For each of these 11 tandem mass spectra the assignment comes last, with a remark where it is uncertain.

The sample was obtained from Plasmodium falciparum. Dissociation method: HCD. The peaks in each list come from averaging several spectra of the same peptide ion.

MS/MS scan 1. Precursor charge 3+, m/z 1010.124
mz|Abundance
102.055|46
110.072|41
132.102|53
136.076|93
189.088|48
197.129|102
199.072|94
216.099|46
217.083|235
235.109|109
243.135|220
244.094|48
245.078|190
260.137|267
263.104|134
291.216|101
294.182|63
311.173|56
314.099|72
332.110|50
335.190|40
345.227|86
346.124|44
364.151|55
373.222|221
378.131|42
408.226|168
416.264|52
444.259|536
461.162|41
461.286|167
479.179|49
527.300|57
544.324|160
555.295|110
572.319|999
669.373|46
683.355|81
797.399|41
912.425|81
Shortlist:
1) [iTRAQ4plex]-DIAQPPVNFQNDQNSNTFDFDTDEL (probable, 90%)
Calculated mass: 3027.3492 Da | Explained intensity: 87%
Ions assigned:
| m/z | ion |
|---|---|
| 132.102 | y1 |
| 260.137 | b1 |
| 373.222 | b2 |
| 444.259 | b3 |
| 572.319 | b4 |
| 669.373 | b5 |
| 243.135 | y2-H2O |
| 555.295 | b4-NH3 |
| 345.227 | a2 |
| 416.264 | a3 |
| 544.324 | a4 |
| 189.088 | internal DT-CO |
| 197.129 | internal PV |
| 199.072 | internal DT-H2O |
| 216.099 | internal NT |
| 217.083 | internal DT |
| 235.109 | internal FD-CO |
| 244.094 | internal DQ |
| 245.078 | internal DE |
| 263.104 | internal FD |
| 294.182 | internal PPV |
| 311.173 | internal PVN |
| 314.099 | internal DTD-H2O |
| 332.110 | internal DTD |
| 346.124 | internal TDE |
| 364.151 | internal TFD |
| 378.131 | internal DFD |
| 408.226 | internal PPVN |
| 479.179 | internal DFDT |
| 683.355 | internal PPVNFQ |
| 102.055 | imm(E) |

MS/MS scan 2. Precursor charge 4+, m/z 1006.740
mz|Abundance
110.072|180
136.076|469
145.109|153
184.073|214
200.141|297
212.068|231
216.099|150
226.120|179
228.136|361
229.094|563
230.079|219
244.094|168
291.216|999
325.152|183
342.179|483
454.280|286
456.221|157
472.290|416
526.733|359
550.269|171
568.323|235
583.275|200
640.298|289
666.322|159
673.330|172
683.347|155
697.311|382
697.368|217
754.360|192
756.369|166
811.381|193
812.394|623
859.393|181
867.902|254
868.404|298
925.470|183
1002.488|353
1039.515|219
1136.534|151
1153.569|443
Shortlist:
1) [iTRAQ4plex]-DEPSHNNNINNINNINNINNINNINNIDENYK[iTRAQ4plex] (probable, 90%)
Calculated mass: 4022.9310 Da | Explained intensity: 77%
Ions assigned:
| m/z | ion |
|---|---|
| 291.216 | y1 |
| 454.280 | y2 |
| 568.323 | y3 |
| 697.368 | y4 |
| 812.394 | y5 |
| 925.470 | y6 |
| 1039.515 | y7 |
| 1153.569 | y8 |
| 526.733 | b8++ |
| 583.275 | b9++ |
| 640.298 | b10++ |
| 697.311 | b11++ |
| 867.902 | b14++ |
| 1136.534 | y8-NH3 |
| 859.393 | b14-NH3++ |
| 1002.488 | precursor-NH3++++ |
| 200.141 | internal NI-CO |
| 216.099 | internal EN-CO |
| 228.136 | internal NI |
| 229.094 | internal NN |
| 244.094 | internal EN |
| 342.179 | internal NNI |
| 456.221 | internal NNNI |
| 110.072 | imm(H) |
| 136.076 | imm(Y) |
| 145.109 | cleaved tag |
| 868.404 | b14++ M+1 |

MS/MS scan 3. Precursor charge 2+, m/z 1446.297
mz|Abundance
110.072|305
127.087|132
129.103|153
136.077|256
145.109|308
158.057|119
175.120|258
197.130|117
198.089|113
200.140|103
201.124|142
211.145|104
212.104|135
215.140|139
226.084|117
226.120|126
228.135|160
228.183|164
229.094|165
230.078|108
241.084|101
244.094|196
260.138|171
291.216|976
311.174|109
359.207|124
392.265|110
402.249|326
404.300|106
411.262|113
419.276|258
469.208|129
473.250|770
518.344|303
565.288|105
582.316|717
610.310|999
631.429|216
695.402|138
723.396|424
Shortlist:
1) [iTRAQ4plex]-DVNHLPVTLLWTQAGDQLDIVQK[iTRAQ4plex] (probable, 90%)
Calculated mass: 2890.5796 Da | Explained intensity: 74%
Ions assigned:
| m/z | ion |
|---|---|
| 291.216 | y1 |
| 419.276 | y2 |
| 518.344 | y3 |
| 631.429 | y4 |
| 260.138 | b1 |
| 359.207 | b2 |
| 473.250 | b3 |
| 610.310 | b4 |
| 723.396 | b5 |
| 402.249 | y2-NH3 |
| 582.316 | a4 |
| 695.402 | a5 |
| 197.130 | internal PV |
| 200.140 | internal VQ-CO |
| 201.124 | internal VT |
| 211.145 | internal LP |
| 215.140 | internal TL |
| 228.135 | internal VQ |
| 244.094 | internal DQ |
| 411.262 | internal LPVT |
| 110.072 | imm(H) |
| 145.109 | cleaved tag |

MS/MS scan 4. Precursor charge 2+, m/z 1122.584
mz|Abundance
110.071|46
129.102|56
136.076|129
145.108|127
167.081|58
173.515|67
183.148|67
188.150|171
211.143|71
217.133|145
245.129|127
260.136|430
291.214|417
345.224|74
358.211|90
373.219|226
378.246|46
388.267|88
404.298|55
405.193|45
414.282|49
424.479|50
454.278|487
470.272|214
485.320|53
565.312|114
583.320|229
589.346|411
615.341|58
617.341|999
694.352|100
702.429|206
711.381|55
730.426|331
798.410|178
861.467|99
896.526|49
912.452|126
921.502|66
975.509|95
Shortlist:
1) [iTRAQ4plex]-DLPFIMNFPLNSQEYK[iTRAQ4plex] (confident, 99%)
Calculated mass: 2243.1540 Da | Explained intensity: 85%
Ions assigned:
| m/z | ion |
|---|---|
| 291.214 | y1 |
| 454.278 | y2 |
| 583.320 | y3 |
| 711.381 | y4 |
| 798.410 | y5 |
| 912.452 | y6 |
| 260.136 | b1 |
| 373.219 | b2 |
| 470.272 | b3 |
| 617.341 | b4 |
| 730.426 | b5 |
| 861.467 | b6 |
| 975.509 | b7 |
| 565.312 | y3-H2O |
| 694.352 | y4-NH3 |
| 345.224 | a2 |
| 589.346 | a4 |
| 702.429 | a5 |
| 183.148 | internal LP-CO |
| 211.143 | internal LP |
| 217.133 | internal PF-CO |
| 245.129 | internal PF |
| 358.211 | internal LPF |
| 136.076 | imm(Y) |
| 145.108 | cleaved tag |

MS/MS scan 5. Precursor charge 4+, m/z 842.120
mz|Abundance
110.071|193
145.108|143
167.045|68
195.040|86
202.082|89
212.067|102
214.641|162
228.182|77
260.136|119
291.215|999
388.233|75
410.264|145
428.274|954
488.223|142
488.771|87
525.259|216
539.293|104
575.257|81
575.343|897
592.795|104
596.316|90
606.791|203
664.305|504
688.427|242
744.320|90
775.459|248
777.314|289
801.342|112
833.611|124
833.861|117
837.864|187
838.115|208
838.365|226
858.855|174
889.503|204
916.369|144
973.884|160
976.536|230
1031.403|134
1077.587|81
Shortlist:
1) [iTRAQ4plex]-DNNSSDK[iTRAQ4plex]YDC[Carbamidomethyl]NDDDNNNTSNSLFHK[iTRAQ4plex] (confident, 99%)
Calculated mass: 3364.4500 Da | Explained intensity: 91%
Ions assigned:
| m/z | ion |
|---|---|
| 291.215 | y1 |
| 428.274 | y2 |
| 214.641 | y2++ |
| 575.343 | y3 |
| 688.427 | y4 |
| 775.459 | y5 |
| 388.233 | y5++ |
| 889.503 | y6 |
| 976.536 | y7 |
| 488.771 | y7++ |
| 1077.587 | y8 |
| 539.293 | y8++ |
| 596.316 | y9++ |
| 260.136 | b1 |
| 488.223 | b3 |
| 575.257 | b4 |
| 777.314 | b6 |
| 525.259 | b7++ |
| 606.791 | b8++ |
| 664.305 | b9++ |
| 744.320 | b10++ |
| 801.342 | b11++ |
| 858.855 | b12++ |
| 916.369 | b13++ |
| 973.884 | b14++ |
| 410.264 | y2-H2O |
| 837.864 | precursor-NH3++++ |
| 202.082 | internal NS |
| 110.071 | imm(H) |
| 145.108 | cleaved tag |
| 838.115 | precursor-NH3++++ M+1 |
| 838.365 | precursor-NH3++++ M+2 |

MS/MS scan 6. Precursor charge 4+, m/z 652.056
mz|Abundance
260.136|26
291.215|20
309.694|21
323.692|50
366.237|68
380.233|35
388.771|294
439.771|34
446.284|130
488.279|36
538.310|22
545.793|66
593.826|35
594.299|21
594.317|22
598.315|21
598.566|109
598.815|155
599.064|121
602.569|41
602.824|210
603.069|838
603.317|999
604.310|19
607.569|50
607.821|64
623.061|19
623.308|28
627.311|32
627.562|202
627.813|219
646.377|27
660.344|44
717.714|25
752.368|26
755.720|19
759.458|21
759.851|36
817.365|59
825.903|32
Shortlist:
1) [iTRAQ4plex]-DK[iTRAQ4plex]NLFS[Phospho]DDES[Phospho]DDGRK[iTRAQ4plex]K[iTRAQ4plex] (confident, 99%)
Calculated mass: 2604.1957 Da | Explained intensity: 33%
Ions assigned:
| m/z | ion |
|---|---|
| 291.215 | y1 |
| 388.771 | y4++ |
| 446.284 | y5++ |
| 260.136 | b1 |
| 646.377 | b3 |
| 323.692 | b3++ |
| 759.458 | b4 |
| 380.233 | b4++ |
| 538.310 | y7-H3PO4++ |
| 602.824 | y8-H3PO4++ |
| 660.344 | y9-H3PO4++ |
| 488.279 | b6-H3PO4++ |
| 545.793 | b7-H3PO4++ |
| 627.562 | precursor-H3PO4++++ |
| 627.813 | precursor-H3PO4++++ M+1 |

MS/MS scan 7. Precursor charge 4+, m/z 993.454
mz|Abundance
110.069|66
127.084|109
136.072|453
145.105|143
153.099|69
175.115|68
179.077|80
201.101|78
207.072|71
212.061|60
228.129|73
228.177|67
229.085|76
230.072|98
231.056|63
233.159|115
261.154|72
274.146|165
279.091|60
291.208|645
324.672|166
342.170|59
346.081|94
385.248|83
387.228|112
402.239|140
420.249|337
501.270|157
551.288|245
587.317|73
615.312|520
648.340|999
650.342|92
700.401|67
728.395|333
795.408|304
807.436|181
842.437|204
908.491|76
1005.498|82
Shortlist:
1) [iTRAQ4plex]-EINNINYNNNDNNLFLDDDYDDNFLFPMEK[iTRAQ4plex] (probable, 90%)
Calculated mass: 3969.7883 Da | Explained intensity: 85%
Ions assigned:
| m/z | ion |
|---|---|
| 291.208 | y1 |
| 420.249 | y2 |
| 551.288 | y3 |
| 648.340 | y4 |
| 324.672 | y4++ |
| 795.408 | y5 |
| 908.491 | y6 |
| 274.146 | b1 |
| 387.228 | b2 |
| 501.270 | b3 |
| 615.312 | b4 |
| 728.395 | b5 |
| 842.437 | b6 |
| 1005.498 | b7 |
| 402.239 | y2-H2O |
| 587.317 | a4 |
| 700.401 | a5 |
| 228.129 | internal IN |
| 229.085 | internal NN |
| 230.072 | internal ND |
| 231.056 | internal DD |
| 233.159 | internal LF-CO |
| 261.154 | internal LF |
| 279.091 | internal DY |
| 342.170 | internal INN |
| 346.081 | internal DDD |
| 136.072 | imm(Y) |
| 145.105 | cleaved tag |

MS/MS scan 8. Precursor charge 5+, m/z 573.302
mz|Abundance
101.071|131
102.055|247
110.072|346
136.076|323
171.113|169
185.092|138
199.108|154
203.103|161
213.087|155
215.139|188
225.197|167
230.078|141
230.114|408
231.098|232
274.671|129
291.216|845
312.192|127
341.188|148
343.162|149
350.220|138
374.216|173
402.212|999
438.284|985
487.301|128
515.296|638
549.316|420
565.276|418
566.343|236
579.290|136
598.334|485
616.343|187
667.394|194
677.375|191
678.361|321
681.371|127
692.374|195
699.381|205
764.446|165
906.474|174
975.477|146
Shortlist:
1) [iTRAQ4plex]-AGELTTEEIDNIVHIMSTPTQFK[iTRAQ4plex] (probable, 90%)
Calculated mass: 2861.4724 Da | Explained intensity: 78%
Ions assigned:
| m/z | ion |
|---|---|
| 291.216 | y1 |
| 438.284 | y2 |
| 566.343 | y3 |
| 667.394 | y4 |
| 764.446 | y5 |
| 402.212 | b3 |
| 515.296 | b4 |
| 616.343 | b5 |
| 975.477 | b8 |
| 549.316 | y3-NH3 |
| 598.334 | b5-H2O |
| 699.381 | b6-H2O |
| 374.216 | a3 |
| 487.301 | a4 |
| 171.113 | internal TP-CO |
| 185.092 | internal TT-H2O |
| 199.108 | internal TP |
| 203.103 | internal TT |
| 213.087 | internal TE-H2O |
| 215.139 | internal LT |
| 230.078 | internal DN |
| 230.114 | internal TQ |
| 231.098 | internal TE |
| 343.162 | internal IDN |
| 350.220 | internal IVH |
| 101.071 | imm(Q) |
| 102.055 | imm(E) |
| 110.072 | imm(H) |

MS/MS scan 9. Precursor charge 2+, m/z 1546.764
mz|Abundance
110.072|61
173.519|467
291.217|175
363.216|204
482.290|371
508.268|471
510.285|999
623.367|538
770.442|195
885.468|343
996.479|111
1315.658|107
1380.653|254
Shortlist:
1) [iTRAQ4plex]-FAFIFDTGSANLWVPSAQC[Carbamidomethyl]NTIGC[Carbamidomethyl]K[iTRAQ4plex] (probable, 90%)
Calculated mass: 3091.5139 Da | Explained intensity: 82% | Protein match: Plasmepsin I (PMI, Q7KQM4)
Ions assigned:
| m/z | ion |
|---|---|
| 291.217 | y1 |
| 508.268 | y3 |
| 996.479 | y7 |
| 363.216 | b2 |
| 510.285 | b3 |
| 623.367 | b4 |
| 770.442 | b5 |
| 885.468 | b6 |
| 1315.658 | b11 |
| 482.290 | a3 |

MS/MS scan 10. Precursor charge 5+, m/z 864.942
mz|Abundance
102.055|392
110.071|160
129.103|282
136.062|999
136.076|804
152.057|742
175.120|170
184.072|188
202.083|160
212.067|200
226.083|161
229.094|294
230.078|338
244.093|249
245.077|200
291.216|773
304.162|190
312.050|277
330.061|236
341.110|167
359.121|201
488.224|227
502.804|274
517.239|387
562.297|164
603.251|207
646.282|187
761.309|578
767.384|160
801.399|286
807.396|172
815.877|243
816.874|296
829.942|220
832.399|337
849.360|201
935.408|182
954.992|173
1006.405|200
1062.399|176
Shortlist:
1) [iTRAQ4plex]-EQDEDEGDNDEEDK[iTRAQ4plex]NSNNNYNLNDHNNNT[Phospho]EEER (unlikely, 30%)
2) [iTRAQ4plex]-EQDEDEGDNDEEDK[iTRAQ4plex]NSNNNY[Phospho]NLNDHNNNTEEER (unlikely, 15%)
3) [iTRAQ4plex]-EQDEDEGDNDEEDK[iTRAQ4plex]NS[Phospho]NNNYNLNDHNNNTEEER (unlikely, 15%)
4) another sequence or form (possible, 40%)
Ions assigned under the best match:
| m/z | ion |
|---|---|
| 175.120 | y1 |
| 304.162 | y2 |
| 517.239 | b3 |
| 646.282 | b4 |
| 761.309 | b5 |
| 1062.399 | b8 |
| 341.110 | internal NDE-H2O |
| 359.121 | internal NDE |
| 102.055 | imm(E) |
| 110.071 | imm(H) |
| 136.076 | imm(Y) |

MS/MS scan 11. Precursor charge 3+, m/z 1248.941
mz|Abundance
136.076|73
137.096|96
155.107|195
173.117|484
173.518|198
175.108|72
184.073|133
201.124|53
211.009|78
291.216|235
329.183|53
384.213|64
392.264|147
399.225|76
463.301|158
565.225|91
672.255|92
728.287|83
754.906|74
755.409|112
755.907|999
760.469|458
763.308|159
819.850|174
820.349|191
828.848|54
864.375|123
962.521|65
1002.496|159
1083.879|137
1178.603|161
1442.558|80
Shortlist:
1) [iTRAQ4plex]-C[Carbamidomethyl]MEYEQNDEVTIAVLDALSQISESDPSIATK[iTRAQ4plex] (probable, 90%)
Calculated mass: 3743.8001 Da | Explained intensity: 32%
Ions assigned:
| m/z | ion |
|---|---|
| 291.216 | y1 |
| 392.264 | y2 |
| 463.301 | y3 |
| 760.469 | y6 |
| 962.521 | y8 |
| 1178.603 | y10 |
| 565.225 | b3 |
| 728.287 | b4 |
| 1442.558 | b10 |
| 329.183 | internal LSQ |
| 399.225 | internal AVLD |
| 136.076 | imm(Y) |